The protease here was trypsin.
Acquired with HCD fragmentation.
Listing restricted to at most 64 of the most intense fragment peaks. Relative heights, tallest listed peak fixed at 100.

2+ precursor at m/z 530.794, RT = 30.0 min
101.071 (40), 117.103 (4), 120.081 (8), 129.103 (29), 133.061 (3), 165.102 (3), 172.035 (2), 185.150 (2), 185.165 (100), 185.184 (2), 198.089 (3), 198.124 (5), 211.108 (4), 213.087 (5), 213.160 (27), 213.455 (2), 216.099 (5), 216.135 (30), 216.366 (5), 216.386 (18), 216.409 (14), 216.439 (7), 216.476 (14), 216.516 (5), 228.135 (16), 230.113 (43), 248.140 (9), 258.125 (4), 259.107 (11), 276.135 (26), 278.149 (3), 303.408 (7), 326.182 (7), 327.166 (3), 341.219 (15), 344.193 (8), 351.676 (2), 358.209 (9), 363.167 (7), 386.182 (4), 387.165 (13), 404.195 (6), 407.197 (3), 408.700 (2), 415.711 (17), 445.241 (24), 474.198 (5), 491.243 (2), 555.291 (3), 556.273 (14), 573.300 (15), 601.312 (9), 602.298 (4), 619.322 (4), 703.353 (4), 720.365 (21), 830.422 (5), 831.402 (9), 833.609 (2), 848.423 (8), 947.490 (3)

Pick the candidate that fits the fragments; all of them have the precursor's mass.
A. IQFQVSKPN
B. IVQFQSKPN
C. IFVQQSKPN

Answer B: IVQFQSKPN. Match counts for b and y ions: 5 for A, 10 for B and 6 for C.

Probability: 99%
Explained peaks:
y1: 133.061
y2: 230.113
y3: 358.209
y4: 445.241
y5: 573.300
y6: 720.365
y7: 848.423
y8: 947.490
b2: 213.160
b3: 341.219
y2-17: 213.087
y5-18: 555.291
y5-17: 556.273
y5-18(2+): 278.149
y7-18: 830.422
y7-17: 831.402
y7-18(2+): 415.711
a2: 185.165
internal QS-18: 198.089
internal SK-18: 198.124
internal QS: 216.099
internal SK: 216.135
internal VQ: 228.135
internal QF-28: 248.140
internal QF: 276.135
internal QSK-18: 326.182
internal QSK: 344.193
internal FQS: 363.167
internal QFQ: 404.195
Imm-Q: 101.071
Imm-F: 120.081